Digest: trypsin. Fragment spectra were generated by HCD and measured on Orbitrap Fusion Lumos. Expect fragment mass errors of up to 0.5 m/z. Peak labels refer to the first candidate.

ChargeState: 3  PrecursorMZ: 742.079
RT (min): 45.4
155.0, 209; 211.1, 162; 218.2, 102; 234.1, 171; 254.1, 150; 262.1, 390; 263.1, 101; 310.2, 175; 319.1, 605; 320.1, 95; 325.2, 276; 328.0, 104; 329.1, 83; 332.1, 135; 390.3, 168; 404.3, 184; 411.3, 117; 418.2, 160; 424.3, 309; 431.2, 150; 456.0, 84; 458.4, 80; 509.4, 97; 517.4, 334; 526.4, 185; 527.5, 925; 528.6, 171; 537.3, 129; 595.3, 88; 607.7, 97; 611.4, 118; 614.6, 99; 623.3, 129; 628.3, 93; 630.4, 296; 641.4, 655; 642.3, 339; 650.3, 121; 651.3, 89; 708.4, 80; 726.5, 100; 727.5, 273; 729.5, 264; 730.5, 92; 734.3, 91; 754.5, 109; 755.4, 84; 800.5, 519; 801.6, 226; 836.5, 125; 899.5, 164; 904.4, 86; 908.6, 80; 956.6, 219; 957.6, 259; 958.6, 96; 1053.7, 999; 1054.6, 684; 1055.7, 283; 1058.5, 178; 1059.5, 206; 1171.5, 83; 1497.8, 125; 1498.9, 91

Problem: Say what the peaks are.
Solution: {"y2 +AK": 218.2, "y4 +GE": 404.3, "y5 +I": 517.4, "y6 +I": 630.4, "y7 +V": 729.5, "y8 +A": 800.5, "y9 +V": 899.5, "y10 +G": 956.6, "y11 +P": 1053.7, "y11 2+": 527.5, "y13 2+ +DI": 641.4, "y15 +TD": 1497.8, "y18 2+ +PLV": 904.4, "b2 +NF": 262.1, "b3 +G": 319.1, "b4 +V": 418.2, "b6 +PL": 628.3, "b7 +V": 727.5, "b10 +TDD": 1058.5, "b11 +I": 1171.5, "b6-NH3": 611.4, "a2": 234.1, "a4": 390.3, "y7 isotope": 730.5, "y8 isotope": 801.6, "y11 isotope": 1054.6, "y15 isotope": 1498.9}

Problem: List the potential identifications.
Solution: NFGVPLVTDDIPGVAVIIGEAK, probability 0.99

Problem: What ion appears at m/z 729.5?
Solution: The ion observed at m/z 729.5 is y7. It represents the last 7 residues (VIIGEAK), charge 1+.

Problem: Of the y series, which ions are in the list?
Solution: y2, y4, y5, y6, y7, y8, y9, y10, y11, y13, y15 and y18.

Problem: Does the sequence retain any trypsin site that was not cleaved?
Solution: No missed cleavages.